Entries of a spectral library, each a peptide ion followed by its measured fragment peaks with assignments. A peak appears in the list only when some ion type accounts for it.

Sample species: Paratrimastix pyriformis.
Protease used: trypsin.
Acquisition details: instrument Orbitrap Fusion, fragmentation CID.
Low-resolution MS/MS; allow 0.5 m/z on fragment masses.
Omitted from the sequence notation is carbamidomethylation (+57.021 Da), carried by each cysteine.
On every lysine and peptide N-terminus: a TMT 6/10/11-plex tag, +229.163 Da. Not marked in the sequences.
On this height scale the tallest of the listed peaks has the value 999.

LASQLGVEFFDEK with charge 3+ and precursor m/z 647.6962
376.4 604 y1
400.3 134 b6^2
414.2 145 b2
449.8 527 b7^2
457.8 247 y5^2
505.4 435 y2
514.3 834 b8^2
522.2 136 y6^2
579.0 104 b9-H2O^2
587.8 999 b9^2
591.5 69 y8-H2O^2
620.3 828 y3
621.4 148 y3 13C
629.3 264 b4
661.3 426 b10^2
742.6 129 b5
749.3 176 y4-H2O
767.5 568 y4
783.3 415 b12^2
799.7 248 b6
898.6 459 b7
914.4 223 y5
1027.5 363 b8
1028.4 101 b8 13C
1174.6 63 b9
Match probability: 99%